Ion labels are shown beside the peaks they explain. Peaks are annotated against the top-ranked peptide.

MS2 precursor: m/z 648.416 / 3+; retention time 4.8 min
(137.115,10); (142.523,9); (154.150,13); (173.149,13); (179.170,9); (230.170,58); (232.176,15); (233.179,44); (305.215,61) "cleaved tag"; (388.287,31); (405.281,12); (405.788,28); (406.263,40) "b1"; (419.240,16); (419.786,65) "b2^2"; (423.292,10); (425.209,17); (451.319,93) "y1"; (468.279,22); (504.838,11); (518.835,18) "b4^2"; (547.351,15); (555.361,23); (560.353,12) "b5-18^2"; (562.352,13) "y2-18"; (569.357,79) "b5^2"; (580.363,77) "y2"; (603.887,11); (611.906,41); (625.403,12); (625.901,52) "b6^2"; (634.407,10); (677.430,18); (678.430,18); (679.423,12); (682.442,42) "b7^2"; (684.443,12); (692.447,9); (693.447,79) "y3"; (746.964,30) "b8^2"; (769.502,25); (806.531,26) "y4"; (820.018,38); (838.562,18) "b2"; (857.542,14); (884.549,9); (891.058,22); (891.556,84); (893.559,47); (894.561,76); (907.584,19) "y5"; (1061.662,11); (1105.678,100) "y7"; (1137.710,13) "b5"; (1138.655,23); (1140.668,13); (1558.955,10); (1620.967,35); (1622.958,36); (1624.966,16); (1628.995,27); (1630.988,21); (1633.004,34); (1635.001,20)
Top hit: [+304.2071]-TK[+304.2071]PTTIIEK[+304.2071] [0.99]
Mods: a TMTpro tag on the N-terminus, a TMTpro tag on K2 and a TMTpro tag on K9; Chemical formula: C70[13C]21H158N14[15N]6O24; Calculated monoisotopic mass: 1942.2284 Da; Explained intensity: 44%; Bond coverage: 7 of 8; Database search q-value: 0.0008; Protein: Fatty acid-binding protein, heart (FABP3, P05413); Protein positions: 37-45; Taxon: Homo sapiens; Measured neutral mass: 1942.226 Da; Specificity: one end was not made by the enzyme; Order taken from the database: P3-T4

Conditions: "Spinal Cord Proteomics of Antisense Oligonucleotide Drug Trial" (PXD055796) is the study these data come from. The sample under study is from Homo sapiens. Sample details: run type: fraction series; material: spinal cord tissue; extract: high-pH reversed-phase peptide fraction; fraction: 23. Proteolysis: trypsin. Instrument used: Orbitrap Astral. Fragmentation used: HCD.